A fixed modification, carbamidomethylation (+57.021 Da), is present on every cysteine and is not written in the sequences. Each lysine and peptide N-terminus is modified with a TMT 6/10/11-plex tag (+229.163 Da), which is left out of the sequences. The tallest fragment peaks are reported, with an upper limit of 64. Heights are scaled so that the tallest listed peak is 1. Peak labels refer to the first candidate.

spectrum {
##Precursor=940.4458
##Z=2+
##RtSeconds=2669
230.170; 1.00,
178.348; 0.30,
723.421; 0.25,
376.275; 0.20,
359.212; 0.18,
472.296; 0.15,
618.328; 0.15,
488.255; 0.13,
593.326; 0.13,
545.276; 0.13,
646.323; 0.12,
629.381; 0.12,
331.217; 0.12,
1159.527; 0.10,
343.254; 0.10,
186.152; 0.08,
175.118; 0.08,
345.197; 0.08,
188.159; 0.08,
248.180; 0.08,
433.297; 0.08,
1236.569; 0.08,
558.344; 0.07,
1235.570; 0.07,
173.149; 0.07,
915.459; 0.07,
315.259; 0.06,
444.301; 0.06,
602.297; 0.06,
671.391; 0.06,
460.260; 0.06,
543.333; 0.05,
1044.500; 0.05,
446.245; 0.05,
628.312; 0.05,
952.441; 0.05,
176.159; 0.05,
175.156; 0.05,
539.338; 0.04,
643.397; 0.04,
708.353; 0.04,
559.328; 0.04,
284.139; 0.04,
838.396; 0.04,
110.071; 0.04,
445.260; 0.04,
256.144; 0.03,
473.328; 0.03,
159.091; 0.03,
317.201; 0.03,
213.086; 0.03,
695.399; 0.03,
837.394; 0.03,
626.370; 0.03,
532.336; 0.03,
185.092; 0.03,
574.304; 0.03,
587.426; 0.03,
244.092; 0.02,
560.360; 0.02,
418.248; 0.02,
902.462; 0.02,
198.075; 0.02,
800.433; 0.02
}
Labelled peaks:
m/z 230.170: intact tag
m/z 376.275: y1+
m/z 359.212: b1+
m/z 618.328: a4+
m/z 488.255: b2+
m/z 593.326: y3+
m/z 545.276: b3+
m/z 646.323: b4+
m/z 331.217: a1+
m/z 433.297: y2+
m/z 460.260: a2+
m/z 628.312: b4-H2O+
m/z 708.353: y4+
m/z 159.091: W immonium
m/z 837.394: y5+
Putative peptide: EEGTPWNEDCGK
ID confidence: near certain, 99%
Not ruled out: n/a
Error: -2.8 ppm; Bond coverage: 9 of 11; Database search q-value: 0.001; Protein's organism: Homo sapiens; Order not fixed by the main ion series: P5-N7

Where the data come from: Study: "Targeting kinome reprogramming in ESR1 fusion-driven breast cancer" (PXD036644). The study's record names Homo sapiens and Mus musculus. The study profiles proteome, phosphoproteome and enriched kinome of estrogen receptor-positive breast cancer patient-derived xenograft tumors, including ESR1 fusion-driven models, to find kinase reprogramming that could be targeted. Tumors were compared in multiplexed TMT experiments with deep fractionation and by targeted kinobead assays. Sample details: material: patient-derived xenograft tumor; clinical group: ER-positive breast cancer; fraction: 05. The peptides come from proteins digested with trypsin. Data were collected with HCD fragmentation on LTQ Orbitrap.